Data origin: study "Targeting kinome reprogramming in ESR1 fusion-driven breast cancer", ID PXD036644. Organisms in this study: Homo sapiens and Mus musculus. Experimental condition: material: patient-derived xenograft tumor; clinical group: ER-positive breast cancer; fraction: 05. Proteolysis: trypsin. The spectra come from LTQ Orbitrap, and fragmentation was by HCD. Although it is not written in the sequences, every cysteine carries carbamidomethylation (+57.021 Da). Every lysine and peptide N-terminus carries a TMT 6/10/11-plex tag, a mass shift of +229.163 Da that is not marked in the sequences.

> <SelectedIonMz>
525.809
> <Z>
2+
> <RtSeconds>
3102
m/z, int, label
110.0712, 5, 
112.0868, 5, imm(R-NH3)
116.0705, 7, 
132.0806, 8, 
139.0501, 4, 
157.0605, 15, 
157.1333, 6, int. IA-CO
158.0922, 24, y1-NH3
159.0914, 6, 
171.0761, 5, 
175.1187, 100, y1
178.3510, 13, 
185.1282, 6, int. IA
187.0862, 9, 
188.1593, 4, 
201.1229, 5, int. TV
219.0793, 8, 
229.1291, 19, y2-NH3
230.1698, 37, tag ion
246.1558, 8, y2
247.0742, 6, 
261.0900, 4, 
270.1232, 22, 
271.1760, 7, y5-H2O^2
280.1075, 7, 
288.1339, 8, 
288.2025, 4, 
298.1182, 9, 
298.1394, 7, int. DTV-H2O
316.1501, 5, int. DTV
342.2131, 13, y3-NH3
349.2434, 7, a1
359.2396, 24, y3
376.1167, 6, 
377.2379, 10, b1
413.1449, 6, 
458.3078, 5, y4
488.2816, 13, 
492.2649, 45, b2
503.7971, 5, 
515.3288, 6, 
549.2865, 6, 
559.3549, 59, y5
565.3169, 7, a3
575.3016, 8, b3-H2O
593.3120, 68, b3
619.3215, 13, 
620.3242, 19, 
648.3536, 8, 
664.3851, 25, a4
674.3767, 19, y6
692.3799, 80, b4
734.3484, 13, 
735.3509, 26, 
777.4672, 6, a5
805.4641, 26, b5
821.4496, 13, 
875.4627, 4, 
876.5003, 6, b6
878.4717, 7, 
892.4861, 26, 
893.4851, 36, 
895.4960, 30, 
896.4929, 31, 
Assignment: FDTVIAR
Reliability: 0.99
Mods: only the fixed ones
Molecular formula: C45[13C]4H80N11[15N]O13
Intensity explained: 61%
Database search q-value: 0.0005
Residues the ladder does not order: none